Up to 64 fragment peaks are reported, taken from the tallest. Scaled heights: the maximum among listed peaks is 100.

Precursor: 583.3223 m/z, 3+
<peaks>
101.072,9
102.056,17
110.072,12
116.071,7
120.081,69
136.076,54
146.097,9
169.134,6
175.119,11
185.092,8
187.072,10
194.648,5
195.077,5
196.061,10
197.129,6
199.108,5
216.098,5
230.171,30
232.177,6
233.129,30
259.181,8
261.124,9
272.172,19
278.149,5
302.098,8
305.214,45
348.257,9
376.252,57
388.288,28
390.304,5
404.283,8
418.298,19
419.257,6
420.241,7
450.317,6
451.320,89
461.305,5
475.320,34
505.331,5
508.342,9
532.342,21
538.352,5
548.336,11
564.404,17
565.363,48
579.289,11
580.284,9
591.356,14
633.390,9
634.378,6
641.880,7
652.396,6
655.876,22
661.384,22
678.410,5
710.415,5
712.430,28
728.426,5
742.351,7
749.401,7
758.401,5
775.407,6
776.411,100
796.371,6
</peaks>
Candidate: [+304.2071]-AVGEDPYFNK[+304.2071], 99%
Mods: a TMTpro tag on the N-terminus and a TMTpro tag on K10
Formula: C68[13C]14H124N14[15N]4O23
Calculated monoisotopic mass: 1746.9438 Da
Precursor mass error: +0.7 ppm
Share of listed intensity explained: 63%
Neutral mass: 1746.945 Da
Order not shown by the fragments: P6-Y7
Peaks accounted for: 102.056: imm. E; 120.081: imm. F; 136.076: imm. Y; 187.072: GE internal; 233.129: PY-CO internal; 261.124: PY internal; 302.098: GED internal; 305.214: whole tag; 348.257: a1; 376.252: b1; 451.320: y1; 475.320: b2; 532.342: b3; 548.336: y2-NH3; 565.363: y2; 633.390: a4; 661.384: b4; 712.430: y3; 758.401: b5-H2O; 776.411: b5

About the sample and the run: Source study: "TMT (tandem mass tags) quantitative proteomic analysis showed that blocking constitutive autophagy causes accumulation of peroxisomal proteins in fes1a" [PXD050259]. This sample is of Arabidopsis thaliana origin. Recorded for this sample: material: seedlings; medium: MS solid medium. The peptides come from proteins digested with trypsin. MS/MS on Q Exactive HF, fragmentation by HCD.